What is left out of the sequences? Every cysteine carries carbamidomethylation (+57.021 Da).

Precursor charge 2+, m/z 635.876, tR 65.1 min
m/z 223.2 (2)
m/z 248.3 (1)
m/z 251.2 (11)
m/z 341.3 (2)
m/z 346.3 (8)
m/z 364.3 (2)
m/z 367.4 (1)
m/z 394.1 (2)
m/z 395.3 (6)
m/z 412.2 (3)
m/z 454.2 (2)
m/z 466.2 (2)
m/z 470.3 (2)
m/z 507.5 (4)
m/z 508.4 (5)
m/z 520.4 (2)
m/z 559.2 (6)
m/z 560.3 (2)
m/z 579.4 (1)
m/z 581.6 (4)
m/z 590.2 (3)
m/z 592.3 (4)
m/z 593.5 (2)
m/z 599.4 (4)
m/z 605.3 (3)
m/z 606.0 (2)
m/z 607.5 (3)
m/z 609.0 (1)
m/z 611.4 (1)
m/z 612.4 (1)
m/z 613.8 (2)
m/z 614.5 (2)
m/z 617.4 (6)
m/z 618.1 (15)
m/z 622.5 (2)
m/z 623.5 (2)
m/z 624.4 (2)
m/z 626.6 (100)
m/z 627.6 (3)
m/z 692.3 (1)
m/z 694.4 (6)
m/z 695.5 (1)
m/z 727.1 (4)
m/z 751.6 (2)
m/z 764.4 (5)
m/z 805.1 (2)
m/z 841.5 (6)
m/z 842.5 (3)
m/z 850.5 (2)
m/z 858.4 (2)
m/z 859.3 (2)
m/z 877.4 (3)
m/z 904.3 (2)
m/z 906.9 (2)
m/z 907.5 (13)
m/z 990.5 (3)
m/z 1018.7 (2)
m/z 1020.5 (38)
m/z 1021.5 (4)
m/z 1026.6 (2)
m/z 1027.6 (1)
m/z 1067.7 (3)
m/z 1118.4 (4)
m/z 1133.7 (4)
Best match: HLLGVEDLLQK[+6.0201] 0.99
Formula: C51[13C]6H97N15O17
Calculated monoisotopic mass: 1269.7388 Da
Intensity explained: 60%
Bond coverage: 9 of 10
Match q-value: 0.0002
From protein: Spectrin beta chain, non-erythrocytic 1 (Sptbn1, Q62261)
Protein positions: 559-569
Protein's organism: Mus musculus
Order not shown by the fragments: G4-V5
Assigned peaks:
m/z 223.2 (2) = a(2)
m/z 248.3 (1) = unknown
m/z 251.2 (11) = b(2)
m/z 341.3 (2) = unknown
m/z 346.3 (8) = b(3)-H2O
m/z 364.3 (2) = b(3)
m/z 367.4 (1) = unknown
m/z 394.1 (2) = unknown
m/z 395.3 (6) = unknown
m/z 412.2 (3) = unknown
m/z 454.2 (2) = unknown
m/z 466.2 (2) = unknown
m/z 470.3 (2) = unknown
m/z 507.5 (4) = y(4)
m/z 508.4 (5) = unknown
m/z 520.4 (2) = b(5)
m/z 559.2 (6) = unknown
m/z 560.3 (2) = unknown
m/z 579.4 (1) = unknown
m/z 581.6 (4) = unknown
m/z 590.2 (3) = unknown
m/z 592.3 (4) = unknown
m/z 593.5 (2) = unknown
m/z 599.4 (4) = unknown
m/z 605.3 (3) = y(5)-NH3
m/z 606.0 (2) = unknown
m/z 607.5 (3) = unknown
m/z 609.0 (1) = unknown
m/z 611.4 (1) = unknown
m/z 612.4 (1) = unknown
m/z 613.8 (2) = unknown
m/z 614.5 (2) = unknown
m/z 617.4 (6) = unknown
m/z 618.1 (15) = unknown
m/z 622.5 (2) = y(5)
m/z 623.5 (2) = unknown
m/z 624.4 (2) = unknown
m/z 626.6 (100) = precursor-H2O 2+
m/z 627.6 (3) = unknown
m/z 692.3 (1) = unknown
m/z 694.4 (6) = unknown
m/z 695.5 (1) = unknown
m/z 727.1 (4) = unknown
m/z 751.6 (2) = unknown
m/z 764.4 (5) = b(7)
m/z 805.1 (2) = unknown
m/z 841.5 (6) = unknown
m/z 842.5 (3) = unknown
m/z 850.5 (2) = unknown
m/z 858.4 (2) = unknown
m/z 859.3 (2) = unknown
m/z 877.4 (3) = b(8)
m/z 904.3 (2) = unknown
m/z 906.9 (2) = unknown
m/z 907.5 (13) = y(8)
m/z 990.5 (3) = b(9)
m/z 1018.7 (2) = unknown
m/z 1020.5 (38) = y(9)
m/z 1021.5 (4) = y(9) 13C
m/z 1026.6 (2) = unknown
m/z 1027.6 (1) = unknown
m/z 1067.7 (3) = unknown
m/z 1118.4 (4) = b(10)
m/z 1133.7 (4) = y(10)

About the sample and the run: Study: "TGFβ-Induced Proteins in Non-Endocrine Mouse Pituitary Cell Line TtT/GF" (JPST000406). Sample organism: Mus musculus. Conditions of this sample: strain: TtT/GF; material: cultured cells; silac mix: vehicle (light) and SB431542 TGFβ receptor I inhibitor (heavy); fraction: fraction 6. Proteolysis: trypsin. Instrument = LTQ Orbitrap. Fragment m/z values are accurate only to about 0.5.